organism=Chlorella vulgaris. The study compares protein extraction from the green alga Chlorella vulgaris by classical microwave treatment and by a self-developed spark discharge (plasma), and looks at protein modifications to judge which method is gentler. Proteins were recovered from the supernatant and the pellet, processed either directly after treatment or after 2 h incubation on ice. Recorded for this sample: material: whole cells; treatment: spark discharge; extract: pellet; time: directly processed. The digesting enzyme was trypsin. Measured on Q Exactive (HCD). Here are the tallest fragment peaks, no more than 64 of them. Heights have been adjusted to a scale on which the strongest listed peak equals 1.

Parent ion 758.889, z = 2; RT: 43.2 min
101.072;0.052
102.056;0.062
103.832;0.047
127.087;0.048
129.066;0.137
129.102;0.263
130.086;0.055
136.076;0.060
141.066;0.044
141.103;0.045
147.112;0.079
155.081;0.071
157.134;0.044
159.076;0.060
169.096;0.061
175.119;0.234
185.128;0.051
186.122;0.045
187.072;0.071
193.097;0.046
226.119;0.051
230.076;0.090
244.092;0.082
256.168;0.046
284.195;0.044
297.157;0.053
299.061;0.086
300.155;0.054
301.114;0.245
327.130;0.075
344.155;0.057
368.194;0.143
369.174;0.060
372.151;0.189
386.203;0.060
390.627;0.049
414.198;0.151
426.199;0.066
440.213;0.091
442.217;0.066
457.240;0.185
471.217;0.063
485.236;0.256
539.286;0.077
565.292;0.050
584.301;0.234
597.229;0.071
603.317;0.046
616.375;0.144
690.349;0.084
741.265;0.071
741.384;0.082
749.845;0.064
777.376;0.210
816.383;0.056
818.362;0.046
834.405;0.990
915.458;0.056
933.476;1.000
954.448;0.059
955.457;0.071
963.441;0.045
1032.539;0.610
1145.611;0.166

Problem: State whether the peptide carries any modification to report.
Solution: No, nothing to report.

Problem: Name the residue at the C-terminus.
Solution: R, arginine.

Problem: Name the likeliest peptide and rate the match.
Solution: AGGDALVVGSSGQTAAR
Assignment confidence: almost certain

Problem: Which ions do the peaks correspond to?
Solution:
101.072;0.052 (a2)
102.056;0.062 (unknown)
103.832;0.047 (unknown)
127.087;0.048 (unknown)
129.066;0.137 (b2)
129.102;0.263 (unknown)
130.086;0.055 (unknown)
136.076;0.060 (unknown)
141.066;0.044 (unknown)
141.103;0.045 (unknown)
147.112;0.079 (unknown)
155.081;0.071 (unknown)
157.134;0.044 (int AL-CO)
159.076;0.060 (int DA-CO)
169.096;0.061 (unknown)
175.119;0.234 (y1)
185.128;0.051 (int AL)
186.122;0.045 (unknown)
187.072;0.071 (int DA)
193.097;0.046 (unknown)
226.119;0.051 (unknown)
230.076;0.090 (int GGD)
244.092;0.082 (int GDA)
256.168;0.046 (unknown)
284.195;0.044 (int ALV)
297.157;0.053 (unknown)
299.061;0.086 (unknown)
300.155;0.054 (int DAL)
301.114;0.245 (b4)
327.130;0.075 (unknown)
344.155;0.057 (a5)
368.194;0.143 (unknown)
369.174;0.060 (unknown)
372.151;0.189 (b5)
386.203;0.060 (unknown)
390.627;0.049 (unknown)
414.198;0.151 (unknown)
426.199;0.066 (unknown)
440.213;0.091 (unknown)
442.217;0.066 (unknown)
457.240;0.185 (a6)
471.217;0.063 (unknown)
485.236;0.256 (b6)
539.286;0.077 (unknown)
565.292;0.050 (unknown)
584.301;0.234 (b7)
597.229;0.071 (unknown)
603.317;0.046 (y6)
616.375;0.144 (unknown)
690.349;0.084 (y7)
741.265;0.071 (unknown)
741.384;0.082 (unknown)
749.845;0.064 (unknown)
777.376;0.210 (y8)
816.383;0.056 (y9-H2O)
818.362;0.046 (unknown)
834.405;0.990 (y9)
915.458;0.056 (y10-H2O)
933.476;1.000 (y10)
954.448;0.059 (unknown)
955.457;0.071 (unknown)
963.441;0.045 (unknown)
1032.539;0.610 (y11)
1145.611;0.166 (y12)